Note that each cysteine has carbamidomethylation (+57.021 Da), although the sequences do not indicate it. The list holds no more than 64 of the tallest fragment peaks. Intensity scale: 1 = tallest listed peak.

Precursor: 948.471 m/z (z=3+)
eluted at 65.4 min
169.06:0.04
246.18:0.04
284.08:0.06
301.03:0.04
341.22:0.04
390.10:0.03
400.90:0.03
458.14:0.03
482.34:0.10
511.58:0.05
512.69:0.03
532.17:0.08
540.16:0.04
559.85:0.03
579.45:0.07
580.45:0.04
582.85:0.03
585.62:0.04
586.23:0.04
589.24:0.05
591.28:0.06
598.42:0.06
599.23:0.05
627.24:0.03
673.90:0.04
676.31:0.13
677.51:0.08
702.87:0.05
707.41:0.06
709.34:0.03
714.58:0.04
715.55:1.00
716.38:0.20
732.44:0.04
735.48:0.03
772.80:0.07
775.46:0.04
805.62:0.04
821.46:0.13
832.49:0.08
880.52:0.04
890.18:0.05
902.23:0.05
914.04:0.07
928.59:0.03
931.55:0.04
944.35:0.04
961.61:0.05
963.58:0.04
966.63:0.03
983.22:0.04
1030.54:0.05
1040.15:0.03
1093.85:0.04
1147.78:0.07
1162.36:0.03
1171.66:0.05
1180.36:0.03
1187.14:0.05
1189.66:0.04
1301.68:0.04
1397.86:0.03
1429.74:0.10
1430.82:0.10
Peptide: QLVSAVSNACTGLIPGEGQEGVSGGQTAR (0.90)
Modified residues: only the fixed ones | Elemental formula: C116H195N37O44S | Explained intensity: 45% | Bonds covered: 10 of 28 | From protein: DUF2865 domain-containing protein (KEC54_27105, A0AAX3WGM4) | Measured neutral mass: 2842.391 Da | Order not shown by the fragments: Q1-V3, S4-V6, S7-C10, T11-I14, P15-Q19, S23-G24, G25-T27, A28-R29
Peak assignments: y2 at 246.18, b3 at 341.22, b5-NH3 at 482.34, y5 at 532.17, b6 at 598.42, y7 at 676.31, y15^2 at 715.55, y8 at 775.46, y9 at 832.49, y10 at 961.61, b10 at 1030.54, b12-NH3 at 1171.66, y15 at 1429.74, y15 iso1 at 1430.82

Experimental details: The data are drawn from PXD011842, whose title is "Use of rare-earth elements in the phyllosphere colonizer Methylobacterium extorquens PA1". Sample from Methylorubrum extorquens PA1. Sample conditions: strain: PA1; material: bacterial cells. The protein sample was treated with trypsin for digestion. Instrument = Orbitrap Fusion; fragmentation = HCD. The fragment scans are low resolution (about ±0.5 m/z).